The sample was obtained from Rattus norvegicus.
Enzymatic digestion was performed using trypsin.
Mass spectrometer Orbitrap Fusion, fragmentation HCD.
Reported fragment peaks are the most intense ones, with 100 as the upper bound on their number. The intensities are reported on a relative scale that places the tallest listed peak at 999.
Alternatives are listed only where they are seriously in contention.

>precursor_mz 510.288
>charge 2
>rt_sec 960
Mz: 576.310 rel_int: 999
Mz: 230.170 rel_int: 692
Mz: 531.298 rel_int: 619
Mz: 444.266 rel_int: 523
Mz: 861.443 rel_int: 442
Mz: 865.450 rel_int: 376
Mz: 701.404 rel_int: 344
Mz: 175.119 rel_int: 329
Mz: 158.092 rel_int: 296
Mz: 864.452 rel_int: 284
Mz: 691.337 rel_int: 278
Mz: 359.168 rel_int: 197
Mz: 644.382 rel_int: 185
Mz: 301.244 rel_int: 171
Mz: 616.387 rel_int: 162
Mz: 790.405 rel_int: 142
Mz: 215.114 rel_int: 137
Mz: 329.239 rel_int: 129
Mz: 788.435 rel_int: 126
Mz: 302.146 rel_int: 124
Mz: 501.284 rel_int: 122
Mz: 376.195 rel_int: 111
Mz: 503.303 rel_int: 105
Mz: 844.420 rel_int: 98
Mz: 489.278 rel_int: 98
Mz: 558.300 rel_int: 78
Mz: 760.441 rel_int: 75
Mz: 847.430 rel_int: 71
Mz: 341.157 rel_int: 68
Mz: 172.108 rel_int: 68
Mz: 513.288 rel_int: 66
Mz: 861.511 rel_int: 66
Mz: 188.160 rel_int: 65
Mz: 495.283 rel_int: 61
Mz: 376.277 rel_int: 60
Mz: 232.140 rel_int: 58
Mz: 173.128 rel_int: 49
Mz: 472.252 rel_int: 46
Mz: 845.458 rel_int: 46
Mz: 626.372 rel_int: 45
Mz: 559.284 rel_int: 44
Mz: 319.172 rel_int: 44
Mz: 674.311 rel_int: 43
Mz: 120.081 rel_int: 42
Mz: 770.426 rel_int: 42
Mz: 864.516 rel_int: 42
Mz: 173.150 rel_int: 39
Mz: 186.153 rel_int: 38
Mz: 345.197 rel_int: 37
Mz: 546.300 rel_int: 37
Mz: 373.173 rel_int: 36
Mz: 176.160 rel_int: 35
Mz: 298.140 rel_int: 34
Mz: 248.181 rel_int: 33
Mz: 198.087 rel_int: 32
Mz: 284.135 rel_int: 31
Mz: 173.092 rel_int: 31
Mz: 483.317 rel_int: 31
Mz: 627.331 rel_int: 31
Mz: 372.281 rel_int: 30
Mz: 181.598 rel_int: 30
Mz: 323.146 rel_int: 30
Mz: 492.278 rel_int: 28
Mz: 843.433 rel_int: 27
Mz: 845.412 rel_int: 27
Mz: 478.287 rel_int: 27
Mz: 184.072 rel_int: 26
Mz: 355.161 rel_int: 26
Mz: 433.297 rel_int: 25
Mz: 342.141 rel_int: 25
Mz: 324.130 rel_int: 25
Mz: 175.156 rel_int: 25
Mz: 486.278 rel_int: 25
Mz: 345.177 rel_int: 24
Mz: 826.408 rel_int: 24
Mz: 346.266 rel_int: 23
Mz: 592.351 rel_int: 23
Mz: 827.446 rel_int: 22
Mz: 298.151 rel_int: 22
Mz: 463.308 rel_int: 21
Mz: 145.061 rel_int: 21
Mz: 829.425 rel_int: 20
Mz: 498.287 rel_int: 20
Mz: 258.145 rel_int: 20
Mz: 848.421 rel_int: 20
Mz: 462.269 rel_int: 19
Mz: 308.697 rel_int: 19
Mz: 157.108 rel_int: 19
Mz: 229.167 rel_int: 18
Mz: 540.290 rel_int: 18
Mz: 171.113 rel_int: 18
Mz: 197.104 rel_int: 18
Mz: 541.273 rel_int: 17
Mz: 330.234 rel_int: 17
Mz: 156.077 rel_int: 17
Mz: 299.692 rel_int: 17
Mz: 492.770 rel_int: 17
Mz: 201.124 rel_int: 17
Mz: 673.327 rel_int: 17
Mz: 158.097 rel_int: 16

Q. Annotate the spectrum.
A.
  175.119 y_1
  232.140 y_2
  319.172 y_3
  376.195 y_4
  489.278 y_5
  576.310 y_6
  691.337 y_7
  329.239 b_1
  444.266 b_2
  531.298 b_3
  644.382 b_4
  701.404 b_5
  788.435 b_6
  845.458 b_7
  157.108 y_1-H2O
  158.092 y_1-NH3
  215.114 y_2-NH3
  302.146 y_3-NH3
  359.168 y_4-NH3
  472.252 y_5-NH3
  558.300 y_6-H2O
  559.284 y_6-NH3
  673.327 y_7-H2O
  674.311 y_7-NH3
  513.288 b_3-H2O
  626.372 b_4-H2O
  770.426 b_6-H2O
  827.446 b_7-H2O
  301.244 a_1
  503.303 a_3
  616.387 a_4
  760.441 a_6
  501.284 parent-H2O^2
  145.061 GS internal
  171.113 IG internal
  173.128 SI-CO internal
  201.124 SI internal
  258.145 SIG internal
  345.177 SIGS internal
  373.173 DSIG internal
  230.170 tag ion

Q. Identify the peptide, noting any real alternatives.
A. (+229.16)-VDSIGSGR
How sure: 99%

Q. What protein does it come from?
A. Arf-GAP with GTPase, ANK repeat and PH domain-containing protein 3 (Agap3, A0A0G2K2D4), residues 393 to 400 (not unique: other genes encoding it, 1).